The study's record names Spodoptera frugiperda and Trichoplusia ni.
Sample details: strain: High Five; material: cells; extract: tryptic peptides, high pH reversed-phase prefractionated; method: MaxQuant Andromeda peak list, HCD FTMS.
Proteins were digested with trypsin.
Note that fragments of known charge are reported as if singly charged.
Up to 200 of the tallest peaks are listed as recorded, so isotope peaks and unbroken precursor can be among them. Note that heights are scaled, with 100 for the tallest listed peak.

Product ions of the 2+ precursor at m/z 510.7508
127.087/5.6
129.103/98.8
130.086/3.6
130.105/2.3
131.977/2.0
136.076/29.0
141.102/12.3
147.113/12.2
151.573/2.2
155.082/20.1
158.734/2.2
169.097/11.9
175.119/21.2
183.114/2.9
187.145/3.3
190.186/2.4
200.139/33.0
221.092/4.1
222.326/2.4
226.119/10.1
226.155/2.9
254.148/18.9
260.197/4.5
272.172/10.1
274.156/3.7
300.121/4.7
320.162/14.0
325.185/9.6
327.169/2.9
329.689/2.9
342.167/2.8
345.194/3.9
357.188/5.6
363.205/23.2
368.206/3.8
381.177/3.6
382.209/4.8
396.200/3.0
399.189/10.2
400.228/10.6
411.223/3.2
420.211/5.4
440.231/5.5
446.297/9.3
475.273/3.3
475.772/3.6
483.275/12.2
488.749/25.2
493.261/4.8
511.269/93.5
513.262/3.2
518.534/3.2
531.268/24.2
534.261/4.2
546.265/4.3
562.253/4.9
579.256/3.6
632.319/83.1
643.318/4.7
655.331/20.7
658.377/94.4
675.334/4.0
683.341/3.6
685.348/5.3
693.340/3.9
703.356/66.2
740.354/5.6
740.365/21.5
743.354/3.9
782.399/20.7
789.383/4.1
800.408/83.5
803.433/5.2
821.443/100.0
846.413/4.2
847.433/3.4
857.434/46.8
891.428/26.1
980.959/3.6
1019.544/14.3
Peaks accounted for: y1 +R at 175.119; y2 +P at 272.172; y3 +Q at 400.228; y4 +M at 531.268; y5 +T at 632.319; y6 +A at 703.356; y7 +P at 800.408; y8 +G at 857.434; b2 +YG at 221.092; y4-H2O at 513.262; y6-H2O at 685.348; y7-H2O at 782.399; y8-H2O^2 at 420.211; int. GPA at 226.119; int. GPAT at 327.169; imm(Y) at 136.076
Leading candidate: YGPATMQPR
Assignment confidence: 99%
Molecular formula: C44H69N13O13S
Calculated mass: 1019.4859 Da
Error: +1.2 ppm
Intensity explained: 34%
Protein match: Coenzyme Q-binding protein COQ10 homolog B, mitochondrial (LOC113505808, A0A7E5WUD1)
Taxon: Trichoplusia ni
Precursor neutral mass: 1019.487 Da